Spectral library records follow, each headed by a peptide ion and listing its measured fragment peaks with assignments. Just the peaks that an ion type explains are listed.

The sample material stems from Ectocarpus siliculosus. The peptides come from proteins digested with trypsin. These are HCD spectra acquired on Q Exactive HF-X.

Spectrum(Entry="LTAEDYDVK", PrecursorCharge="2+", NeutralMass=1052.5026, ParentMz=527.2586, mz_array=[74.061,84.045,84.081,86.097,102.056,129.103,130.087,136.076,147.113,173.092,187.144,197.129,201.087,215.139,246.181,268.166,316.112,524.270,639.301,768.341,940.424], intensity_array=[0.07,0.05,0.15,1.00,0.06,0.34,0.13,0.16,0.25,0.06,0.28,0.13,0.03,0.17,0.11,0.05,0.03,0.06,0.05,0.09,0.07], ion=["imm(T)","imm(E-H2O)","imm(K-NH3)","imm(L/I)","imm(E)","y1-H2O","y1-NH3","imm(Y)","y1","internal TA","a2","b2-H2O","internal AE","b2","y2","b3-H2O","internal AED","y4","y5","y6","y8"])
Probability: 99%

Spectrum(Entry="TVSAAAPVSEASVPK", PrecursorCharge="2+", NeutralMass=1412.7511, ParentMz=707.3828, mz_array=[115.087,129.103,130.087,131.082,143.082,147.113,159.077,173.129,197.129,201.124,212.104,230.114,244.166,258.146,270.145,284.162,288.157,301.152,341.183,359.193,412.220,457.255,483.257,484.244,571.276,698.870,717.381,913.500,984.535,1055.574,1126.620,1213.644], intensity_array=[0.04,0.27,0.05,0.04,0.06,0.10,0.13,1.00,0.05,0.48,0.05,0.29,0.24,0.04,0.12,0.04,0.12,0.12,0.14,0.06,0.15,0.13,0.13,0.13,0.08,0.04,0.07,0.59,0.17,0.13,0.05,0.20], ion=["internal AA-CO","y1-H2O","y1-NH3","internal SA-CO","internal AA","y1","internal SA","a2","internal PV","b2","internal SAA-H2O","internal SAA","y2","internal VSA","b3-H2O","internal PVS","b3","internal SAAA","b4-H2O","b4","b5-H2O","y9++","b6-H2O","internal PVSEA","internal PVSEAS","precursor-NH3++","y7","y9","y10","y11","y12","y13"])
Probability: 99%

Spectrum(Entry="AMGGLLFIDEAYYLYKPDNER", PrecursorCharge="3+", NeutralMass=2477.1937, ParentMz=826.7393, mz_array=[175.090,175.118,201.123,203.084,228.134,229.117,233.164,245.076,246.091,261.159,316.113,317.126,341.218,358.163,359.172,402.216,418.203,430.211,479.175,599.300,630.283,680.827,681.326,690.357,716.344,758.378,780.871,838.382,894.925,921.441,968.461,1025.001,1025.502,1034.527,1138.572,1197.587,1360.654,1431.681,1675.756,1788.842], intensity_array=[0.46,0.19,0.11,0.20,0.38,0.10,0.20,0.09,0.12,0.17,0.16,0.17,0.14,0.09,0.12,0.28,0.26,0.19,0.08,0.09,1.00,0.08,0.10,0.08,0.10,0.45,0.13,0.33,0.36,0.64,0.69,0.32,0.45,0.51,0.21,0.45,0.35,0.17,0.19,0.09], ion=["a2","y1","internal ID-CO","b2","internal GGL","internal ID","internal LF-CO","internal DE","internal MGG","internal LF","internal DEA","b4","internal GGLL","internal IDE","internal MGGL","a5","y3","b5","internal DEAY","y9++","y5","y10++","y10++ 13C","b7","y11++","y6","y12++","y13++","y14++","y7","y15++","y16++","y16++ 13C","y8","y19++","y9","y10","y11","y13","y14"])
Probability: 99%

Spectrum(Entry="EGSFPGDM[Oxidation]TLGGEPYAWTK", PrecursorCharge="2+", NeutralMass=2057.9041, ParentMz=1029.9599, mz_array=[147.113,159.092,169.061,187.071,230.150,248.160,256.093,270.108,274.103,332.161,403.162,434.239,505.278,518.194,575.246,631.276,668.343,672.257,765.392,787.877,810.873,811.371,819.301,819.878,861.415,874.361,893.411,951.456,1008.478,1121.563,1222.613,1294.526,1369.653,1477.699,1484.676,1541.697,1574.752,1620.740,1638.748], intensity_array=[0.08,0.12,0.04,0.04,0.03,0.31,0.20,0.18,0.21,0.06,0.07,0.27,0.16,0.06,0.04,0.09,0.03,0.03,0.52,0.23,0.11,0.12,0.03,1.00,0.03,0.19,0.10,0.12,0.48,0.18,0.14,0.03,0.06,0.05,0.03,0.08,0.15,0.03,0.22], ion=["y1","imm(W)","b2-H2O","b2","y2-H2O","y2","b3-H2O","internal PGD","b3","internal SFP","b4-H2O","y3","y4","internal PGDM[Oxidation]T","b6","internal PGDM[Oxidation]TL","y5","b7-H2O","y6","y15-CH4SO++","y15-H2O++","y15-NH3++","b8-H2O","y15++","y16-CH4SO++","b9-CH4SO","y16++","y8","y9","y10","y11","b13","y12","y14-CH4SO","y13","y14","y15-CH4SO","y15-H2O","y15"])
Probability: 99%

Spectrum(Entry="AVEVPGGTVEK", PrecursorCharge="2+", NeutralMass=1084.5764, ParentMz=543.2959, mz_array=[84.045,84.081,102.055,129.103,130.086,143.118,147.113,171.113,258.146,276.156,300.156,344.188,375.224,590.320,687.365,786.432,915.483], intensity_array=[0.14,0.30,0.24,1.00,0.19,0.64,0.35,0.73,0.12,0.18,0.55,0.18,0.20,0.10,0.84,0.10,0.12], ion=["imm(E-H2O)","imm(K-NH3)","imm(E)","y1-H2O","y1-NH3","a2","y1","b2","y2-H2O","y2","b3","y7++","y3","y6","y7","y8","y9"])
Probability: 99%